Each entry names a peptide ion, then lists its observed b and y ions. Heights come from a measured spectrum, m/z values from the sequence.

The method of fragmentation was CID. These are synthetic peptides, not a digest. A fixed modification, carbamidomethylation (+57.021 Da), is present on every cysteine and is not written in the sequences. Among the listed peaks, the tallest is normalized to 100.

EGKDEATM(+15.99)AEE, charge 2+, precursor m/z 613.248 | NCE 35
315.166 2 b3
348.140 39 y3
366.164 3 b7(2+)
430.193 8 b4
439.682 4 b8(2+)
475.200 13 b9(2+)
495.176 39 y4
520.216 16 y9(2+)
539.721 61 b10(2+)
548.727 23 y10(2+)
559.236 16 b5
596.223 100 y5
630.273 32 b6
667.260 21 y6
731.321 16 b7
878.356 13 b8
911.330 5 y8
949.393 17 b9
1039.425 2 y9
1078.436 21 b10
1096.446 4 y10

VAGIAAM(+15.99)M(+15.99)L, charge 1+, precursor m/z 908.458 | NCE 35
279.137 11 y2
341.218 1 b4
412.255 3 b5
426.173 63 y3
483.293 6 b6
497.210 54 y4
568.247 63 y5
630.328 28 b7
681.331 14 y6
738.352 100 y7
777.363 68 b8
809.390 9 y8

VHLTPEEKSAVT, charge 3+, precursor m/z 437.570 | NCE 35
237.135 4 b2
339.184 5 b6(2+)
350.219 1 b3
403.706 2 b7(2+)
451.266 5 b4
505.298 1 y5
537.787 2 y10(2+)
546.788 7 b10(2+)
596.322 100 b11(2+)
634.341 3 y6
677.362 2 b6
806.404 2 b7